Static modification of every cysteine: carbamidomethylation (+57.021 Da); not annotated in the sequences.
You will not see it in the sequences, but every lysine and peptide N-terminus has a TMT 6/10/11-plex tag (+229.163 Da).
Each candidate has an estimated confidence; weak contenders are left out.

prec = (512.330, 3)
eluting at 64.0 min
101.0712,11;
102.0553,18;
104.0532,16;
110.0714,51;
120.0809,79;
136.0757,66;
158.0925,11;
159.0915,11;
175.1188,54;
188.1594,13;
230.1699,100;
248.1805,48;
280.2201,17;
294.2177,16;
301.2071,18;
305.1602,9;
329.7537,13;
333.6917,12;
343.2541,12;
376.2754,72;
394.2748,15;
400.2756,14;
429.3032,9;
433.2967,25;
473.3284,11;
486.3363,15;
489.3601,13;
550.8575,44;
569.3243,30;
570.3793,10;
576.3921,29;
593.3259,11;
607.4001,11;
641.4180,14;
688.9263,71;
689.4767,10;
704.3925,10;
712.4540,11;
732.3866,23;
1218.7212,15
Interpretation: KVTIAELFR
Match confidence: near certain, 99%
PTMs: only the fixed ones
Elemental formula: C66[13C]8H125N15[15N]2O17
Explained intensity: 36%
Cleavages seen: 6 of 8
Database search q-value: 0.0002
Protein match: Solute carrier family 2 member 3a (slc2a3a, A0A669EV84)
Residues: 282-290
Assigned peaks: 175.1188 is y1, 294.2177 is b1^2, 394.2748 is b3^2, 486.3363 is b5^2, 550.8575 is b6^2, 607.4001 is b7^2, 158.0925 is y1-17, 305.1602 is y2-17, 102.0553 is Imm-E, 120.0809 is Imm-F, 230.1699 is cleaved tag

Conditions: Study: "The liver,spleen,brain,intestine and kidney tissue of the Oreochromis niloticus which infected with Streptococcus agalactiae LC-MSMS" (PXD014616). Taxon: Oreochromis niloticus niloticus. Recorded for this sample: fraction: 10. Proteolytic enzyme: trypsin. How were the spectra acquired? On Q Exactive, using HCD.